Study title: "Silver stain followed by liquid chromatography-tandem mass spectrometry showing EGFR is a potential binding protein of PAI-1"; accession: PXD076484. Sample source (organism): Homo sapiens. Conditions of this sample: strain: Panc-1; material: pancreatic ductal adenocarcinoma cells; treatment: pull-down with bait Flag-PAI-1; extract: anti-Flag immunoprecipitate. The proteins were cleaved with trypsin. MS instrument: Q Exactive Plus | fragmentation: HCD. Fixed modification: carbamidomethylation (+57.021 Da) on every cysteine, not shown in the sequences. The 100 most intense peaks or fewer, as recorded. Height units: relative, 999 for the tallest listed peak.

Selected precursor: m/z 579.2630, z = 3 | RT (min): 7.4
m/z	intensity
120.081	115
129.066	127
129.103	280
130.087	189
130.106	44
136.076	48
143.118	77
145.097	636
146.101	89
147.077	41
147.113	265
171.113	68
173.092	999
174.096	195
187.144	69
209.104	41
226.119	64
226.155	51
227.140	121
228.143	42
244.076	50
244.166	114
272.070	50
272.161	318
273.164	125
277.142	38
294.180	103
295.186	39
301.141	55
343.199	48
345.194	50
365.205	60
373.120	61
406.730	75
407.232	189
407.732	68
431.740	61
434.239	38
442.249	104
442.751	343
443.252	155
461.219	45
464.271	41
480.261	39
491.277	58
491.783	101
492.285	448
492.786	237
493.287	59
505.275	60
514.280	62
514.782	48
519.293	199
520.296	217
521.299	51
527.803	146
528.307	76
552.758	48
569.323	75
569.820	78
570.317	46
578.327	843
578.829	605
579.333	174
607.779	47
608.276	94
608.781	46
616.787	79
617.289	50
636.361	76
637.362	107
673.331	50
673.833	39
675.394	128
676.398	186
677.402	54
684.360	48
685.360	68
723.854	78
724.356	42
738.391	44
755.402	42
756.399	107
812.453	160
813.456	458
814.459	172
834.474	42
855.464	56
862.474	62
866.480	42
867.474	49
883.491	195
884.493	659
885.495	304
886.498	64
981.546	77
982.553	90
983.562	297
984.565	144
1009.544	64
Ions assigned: 147.113 = y1, 244.166 = y2, 461.219 = y4, 552.758 = y9++, 616.787 = y10++, 673.331 = y11++, 723.854 = y12++, 129.103 = y1-H2O, 130.087 = y1-NH3, 226.155 = y2-H2O, 227.140 = y2-NH3, 607.779 = y10-H2O++, 608.276 = y10-NH3++, 272.070 = b2-H2O, 373.120 = b3-H2O, 130.106 = y1-H2O isotope, 228.143 = y2-NH3 isotope, 608.781 = y10-NH3++ isotope, 617.289 = y10++ isotope, 673.833 = y11++ isotope, 724.356 = y12++ isotope
Proposed peptide: ECTIQEKDRDGCPK
Confidence: 90%
Not ruled out: none
Monoisotopic mass: 1734.7665 Da | Precursor mass error: +0.4 ppm | Matched intensity: 13% | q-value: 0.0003